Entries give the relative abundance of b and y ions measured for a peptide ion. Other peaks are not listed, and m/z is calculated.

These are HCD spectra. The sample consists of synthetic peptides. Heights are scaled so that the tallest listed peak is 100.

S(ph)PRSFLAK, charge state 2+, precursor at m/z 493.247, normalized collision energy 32
147.11; I=63 y1
218.15; I=35 y2
331.23; I=3 y3
409.75; I=100 y7^2
565.33; I=4 y5
655.26; I=10 b5
768.34; I=7 b6
839.38; I=6 b7

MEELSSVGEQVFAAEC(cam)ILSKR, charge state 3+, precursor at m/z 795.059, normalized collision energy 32
175.12; I=27 y1
261.09; I=100 b2
390.13; I=93 b3
390.25; I=17 y3
503.22; I=6 b4
503.33; I=9 y4
597.82; I=8 y10^2
711.38; I=9 y12^2
775.90; I=18 y13^2
776.44; I=23 y6
804.41; I=77 y14^2
853.95; I=34 y15^2
897.46; I=44 y16^2
905.49; I=31 y7
940.98; I=83 y17^2
976.52; I=44 y8
997.52; I=38 y18^2
1047.56; I=65 y9
1062.04; I=34 y19^2
1126.56; I=6 y20^2
1194.63; I=95 y10
1293.70; I=32 y11
1421.76; I=17 y12
1607.82; I=15 y14

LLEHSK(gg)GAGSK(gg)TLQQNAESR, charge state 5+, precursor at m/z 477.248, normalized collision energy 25
175.12; I=7 y1
227.18; I=12 b2
231.62; I=5 y4^2
262.15; I=77 y2
391.19; I=100 y3
411.73; I=7 b6^2
416.70; I=7 y7^2
440.24; I=10 b7^2
459.24; I=3 y11^3
462.23; I=60 y4
473.24; I=10 y8^2
475.76; I=13 b8^2
479.92; I=12 b12^3
504.27; I=7 b9^2
517.61; I=18 b13^3
560.30; I=25 b14^3
576.27; I=40 y5
602.99; I=11 b15^3
641.00; I=6 b16^3
668.85; I=9 b11^2
704.33; I=14 y6
719.38; I=14 b12^2
775.92; I=15 b13^2
822.45; I=4 b6
839.95; I=9 b14^2